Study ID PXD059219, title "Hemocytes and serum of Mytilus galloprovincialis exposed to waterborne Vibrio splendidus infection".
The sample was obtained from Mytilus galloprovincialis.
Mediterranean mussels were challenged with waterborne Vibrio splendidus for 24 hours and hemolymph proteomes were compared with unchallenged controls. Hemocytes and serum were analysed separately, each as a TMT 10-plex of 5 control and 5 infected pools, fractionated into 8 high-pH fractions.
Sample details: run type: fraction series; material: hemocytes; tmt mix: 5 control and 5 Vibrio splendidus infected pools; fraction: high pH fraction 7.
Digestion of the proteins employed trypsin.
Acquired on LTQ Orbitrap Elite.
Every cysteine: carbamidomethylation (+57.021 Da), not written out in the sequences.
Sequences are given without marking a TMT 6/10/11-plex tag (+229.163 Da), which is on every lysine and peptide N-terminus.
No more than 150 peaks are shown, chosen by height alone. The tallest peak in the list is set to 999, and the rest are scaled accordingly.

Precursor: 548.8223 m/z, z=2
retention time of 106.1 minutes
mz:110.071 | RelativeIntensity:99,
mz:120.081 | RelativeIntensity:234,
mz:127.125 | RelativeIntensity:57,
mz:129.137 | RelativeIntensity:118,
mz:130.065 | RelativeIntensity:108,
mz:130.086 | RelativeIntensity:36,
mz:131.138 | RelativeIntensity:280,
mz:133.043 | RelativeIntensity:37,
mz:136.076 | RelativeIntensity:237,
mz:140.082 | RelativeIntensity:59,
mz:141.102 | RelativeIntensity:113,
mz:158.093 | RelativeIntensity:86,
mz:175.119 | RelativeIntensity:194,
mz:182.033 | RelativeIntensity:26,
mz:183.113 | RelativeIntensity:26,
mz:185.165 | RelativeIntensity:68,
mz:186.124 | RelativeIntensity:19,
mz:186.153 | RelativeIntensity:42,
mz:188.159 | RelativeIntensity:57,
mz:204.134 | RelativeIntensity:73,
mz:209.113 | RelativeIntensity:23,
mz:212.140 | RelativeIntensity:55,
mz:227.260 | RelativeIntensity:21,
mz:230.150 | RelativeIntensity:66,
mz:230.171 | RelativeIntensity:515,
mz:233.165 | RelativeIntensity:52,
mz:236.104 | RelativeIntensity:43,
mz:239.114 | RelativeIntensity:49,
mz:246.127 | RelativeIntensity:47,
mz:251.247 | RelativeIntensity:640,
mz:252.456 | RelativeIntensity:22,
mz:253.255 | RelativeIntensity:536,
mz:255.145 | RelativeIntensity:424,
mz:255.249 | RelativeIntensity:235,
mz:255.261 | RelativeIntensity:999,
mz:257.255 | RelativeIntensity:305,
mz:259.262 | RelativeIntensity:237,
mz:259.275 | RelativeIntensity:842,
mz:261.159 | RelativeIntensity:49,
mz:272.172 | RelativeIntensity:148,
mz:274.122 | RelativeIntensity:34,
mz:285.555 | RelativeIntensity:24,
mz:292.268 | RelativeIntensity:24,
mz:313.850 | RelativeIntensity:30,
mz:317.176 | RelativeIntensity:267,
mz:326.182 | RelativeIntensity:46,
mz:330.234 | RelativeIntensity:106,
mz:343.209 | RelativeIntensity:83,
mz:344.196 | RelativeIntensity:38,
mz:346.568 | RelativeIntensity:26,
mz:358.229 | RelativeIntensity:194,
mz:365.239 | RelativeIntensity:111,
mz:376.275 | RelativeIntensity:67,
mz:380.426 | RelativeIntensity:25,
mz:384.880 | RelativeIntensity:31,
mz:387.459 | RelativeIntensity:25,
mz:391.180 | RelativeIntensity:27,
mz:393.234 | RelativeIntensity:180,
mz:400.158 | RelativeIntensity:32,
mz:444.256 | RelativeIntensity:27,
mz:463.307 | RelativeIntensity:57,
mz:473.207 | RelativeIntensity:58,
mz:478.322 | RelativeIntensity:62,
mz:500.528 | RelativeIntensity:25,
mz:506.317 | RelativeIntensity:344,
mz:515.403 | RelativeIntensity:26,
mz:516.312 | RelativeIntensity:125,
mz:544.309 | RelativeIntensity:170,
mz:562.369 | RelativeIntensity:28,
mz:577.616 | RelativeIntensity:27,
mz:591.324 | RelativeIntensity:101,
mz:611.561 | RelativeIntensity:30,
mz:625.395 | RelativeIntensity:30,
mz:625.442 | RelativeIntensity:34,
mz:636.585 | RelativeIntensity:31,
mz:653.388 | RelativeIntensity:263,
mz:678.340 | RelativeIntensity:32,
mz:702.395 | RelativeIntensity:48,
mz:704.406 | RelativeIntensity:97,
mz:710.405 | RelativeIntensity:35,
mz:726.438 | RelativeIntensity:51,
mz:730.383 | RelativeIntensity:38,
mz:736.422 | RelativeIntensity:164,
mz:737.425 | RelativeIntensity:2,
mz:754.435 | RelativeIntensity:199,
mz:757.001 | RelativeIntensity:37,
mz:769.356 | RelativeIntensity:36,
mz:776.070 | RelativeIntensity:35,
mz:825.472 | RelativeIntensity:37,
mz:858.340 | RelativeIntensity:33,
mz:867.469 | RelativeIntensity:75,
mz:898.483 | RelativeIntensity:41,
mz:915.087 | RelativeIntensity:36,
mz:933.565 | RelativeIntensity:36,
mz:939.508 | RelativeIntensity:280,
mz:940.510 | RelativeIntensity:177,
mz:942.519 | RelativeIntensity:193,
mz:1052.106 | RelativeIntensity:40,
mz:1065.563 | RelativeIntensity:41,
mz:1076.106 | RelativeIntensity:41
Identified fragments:
  175.12 y1
  272.17 y2
  343.21 y3
  444.26 y4
  591.32 y5
  704.41 y6
  393.23 b1
  506.32 b2
  653.39 b3
  754.44 b4
  825.47 b5
  158.09 y1-NH3
  255.15 y2-NH3
  326.18 y3-NH3
  344.20 y6-NH3++
  736.42 b4-H2O
  365.24 a1
  478.32 a2
  625.40 a3
  726.44 a4
  120.08 imm F
  136.08 imm Y
  230.17 cleaved tag
  127.13 reporter ion
  129.14 reporter ion
  131.14 reporter ion
  737.43 b4-H2O 13C
Peptide call: YLFTAPR (99%)
Calculated mass: 1095.6280 Da
Share of listed intensity explained: 35%
Bond coverage: 6 of 6
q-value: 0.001
From protein: Uncharacterized protein (MGAL_10B067178, A0A8B6BNE8)
Position in protein: 27-33
Organism: Mytilus galloprovincialis
Observed mass: 1095.630 Da